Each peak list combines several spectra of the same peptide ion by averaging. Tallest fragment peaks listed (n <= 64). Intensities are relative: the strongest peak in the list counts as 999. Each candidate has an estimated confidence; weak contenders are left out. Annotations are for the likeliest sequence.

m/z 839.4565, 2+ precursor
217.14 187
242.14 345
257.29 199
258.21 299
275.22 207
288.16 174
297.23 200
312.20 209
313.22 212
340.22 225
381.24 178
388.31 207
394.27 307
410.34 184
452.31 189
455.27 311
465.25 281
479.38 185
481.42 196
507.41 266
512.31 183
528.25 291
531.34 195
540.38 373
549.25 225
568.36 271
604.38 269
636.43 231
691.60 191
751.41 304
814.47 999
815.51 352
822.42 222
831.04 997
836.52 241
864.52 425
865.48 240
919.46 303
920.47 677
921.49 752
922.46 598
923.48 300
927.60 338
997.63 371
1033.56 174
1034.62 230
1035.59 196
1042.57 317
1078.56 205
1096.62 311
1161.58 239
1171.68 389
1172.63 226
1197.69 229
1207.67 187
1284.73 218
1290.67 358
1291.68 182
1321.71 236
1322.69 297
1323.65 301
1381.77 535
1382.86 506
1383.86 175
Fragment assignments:
- 814.47: y7
- 1381.77: y12
- 1382.86: y12 isotope
- 864.52: b8
- 1171.68: y10
- 1290.67: b12
- 815.51: y7 isotope
- 927.60: y8
- 1042.57: y9
- 394.27: b4
- 751.41: b7
- 258.21: y2-NH3
- 604.38: y5
- 507.41: b5
- 836.52: a8
- 865.48: b8 isotope
- 1161.58: b11
- 636.43: b6
- 1172.63: y10 isotope
- 1284.73: y11
- 275.22: y2
- 388.31: y3
- 297.23: b3
- 257.29: y2-H2O
- 481.42: b9++
- 691.60: y12++
- 479.38: a5
- 1291.68: b12 isotope
Best candidate: Q[Gln->pyro-Glu]GKPLEDLPLSELQK, 0.99
Modifications: cyclisation to pyroglutamate on Q1
Theoretical neutral mass: 1676.8985 Da
Explained intensity: 44%
Bond coverage: 11 of 14
Protein: Argininosuccinate lyase (argH, P11447)
Residues: 398-412
Protein's organism: Escherichia coli
Order not shown by the fragments: Q1-K3, Q14-K15

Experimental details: The sample under study is from Escherichia coli. Fragmentation: HCD. Low-resolution MS/MS; allow 0.5 m/z on fragment masses.